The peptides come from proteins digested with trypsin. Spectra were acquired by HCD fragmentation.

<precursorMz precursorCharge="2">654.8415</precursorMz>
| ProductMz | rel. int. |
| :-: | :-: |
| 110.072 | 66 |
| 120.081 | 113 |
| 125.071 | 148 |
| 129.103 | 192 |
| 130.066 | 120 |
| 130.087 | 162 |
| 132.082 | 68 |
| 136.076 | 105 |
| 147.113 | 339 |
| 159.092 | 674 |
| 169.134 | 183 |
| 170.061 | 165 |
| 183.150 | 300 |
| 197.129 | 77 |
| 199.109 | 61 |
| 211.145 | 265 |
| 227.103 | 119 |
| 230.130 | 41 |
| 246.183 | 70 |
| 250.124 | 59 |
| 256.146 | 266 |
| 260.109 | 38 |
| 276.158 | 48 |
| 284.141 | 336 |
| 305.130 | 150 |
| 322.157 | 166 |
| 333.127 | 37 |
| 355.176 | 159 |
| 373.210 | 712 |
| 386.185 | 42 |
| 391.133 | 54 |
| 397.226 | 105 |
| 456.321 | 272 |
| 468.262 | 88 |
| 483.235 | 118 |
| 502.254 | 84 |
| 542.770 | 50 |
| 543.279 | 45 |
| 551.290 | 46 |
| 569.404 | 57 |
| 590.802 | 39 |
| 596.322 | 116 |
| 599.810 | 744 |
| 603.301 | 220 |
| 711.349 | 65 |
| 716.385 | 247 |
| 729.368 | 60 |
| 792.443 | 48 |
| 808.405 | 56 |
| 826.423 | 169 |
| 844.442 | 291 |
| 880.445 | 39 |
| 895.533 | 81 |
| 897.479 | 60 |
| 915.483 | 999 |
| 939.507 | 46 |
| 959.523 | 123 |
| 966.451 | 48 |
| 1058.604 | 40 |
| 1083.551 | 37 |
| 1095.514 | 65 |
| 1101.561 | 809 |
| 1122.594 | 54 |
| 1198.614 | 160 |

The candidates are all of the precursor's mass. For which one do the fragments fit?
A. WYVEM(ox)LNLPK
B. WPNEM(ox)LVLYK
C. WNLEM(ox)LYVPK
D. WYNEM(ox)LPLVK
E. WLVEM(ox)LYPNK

Answer: D, WYNEM(ox)LPLVK. b and y ions matched: 3 for A, 3 for B, 3 for C, 6 for D and 2 for E.

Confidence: 0.99
Peaks accounted for:
159.09	immonium W
147.11	y1
456.32	y4
129.10	y1-H2O
322.16	a2
130.09	y1-NH3
959.52	y8
136.08	immonium Y
895.53	y8-CH4SO
246.18	y2
569.40	y5
1122.59	y9